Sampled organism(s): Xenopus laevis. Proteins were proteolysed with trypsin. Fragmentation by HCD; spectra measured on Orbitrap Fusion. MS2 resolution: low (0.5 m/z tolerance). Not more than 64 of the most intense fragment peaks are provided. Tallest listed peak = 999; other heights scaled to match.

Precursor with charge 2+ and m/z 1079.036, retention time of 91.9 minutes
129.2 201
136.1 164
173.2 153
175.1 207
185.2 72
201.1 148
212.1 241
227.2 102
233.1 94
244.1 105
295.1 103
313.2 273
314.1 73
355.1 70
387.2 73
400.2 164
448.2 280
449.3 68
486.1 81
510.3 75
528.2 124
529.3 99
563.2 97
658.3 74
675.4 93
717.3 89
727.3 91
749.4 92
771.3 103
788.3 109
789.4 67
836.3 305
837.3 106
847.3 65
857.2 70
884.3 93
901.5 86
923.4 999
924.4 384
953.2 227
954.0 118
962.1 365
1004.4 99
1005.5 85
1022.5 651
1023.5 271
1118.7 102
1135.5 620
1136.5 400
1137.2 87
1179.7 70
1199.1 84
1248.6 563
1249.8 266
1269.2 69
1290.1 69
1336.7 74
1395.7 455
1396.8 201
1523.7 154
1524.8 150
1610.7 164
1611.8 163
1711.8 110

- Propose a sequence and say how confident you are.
  #1 FSPNTSQFLLVSSWDSSVR [near certain, 99%]

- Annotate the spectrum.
  175.1 is y1 | 448.2 is y4 | 563.2 is y5 | 749.4 is y6 | 836.3 is y7 | 923.4 is y8 | 1022.5 is y9 | 1135.5 is y10 | 1248.6 is y11 | 1395.7 is y12 | 1523.7 is y13 | 1610.7 is y14 | 1711.8 is y15 | 962.1 is y17^2 | 847.3 is y15-H2O^2 | 1004.4 is b9-H2O or y9-H2O | 449.3 is y4 13C | 837.3 is y7 13C | 924.4 is y8 13C | 1023.5 is y9 13C | 1136.5 is y10 13C | 1249.8 is y11 13C | 1396.8 is y12 13C | 1524.8 is y13 13C | 1611.8 is y14 13C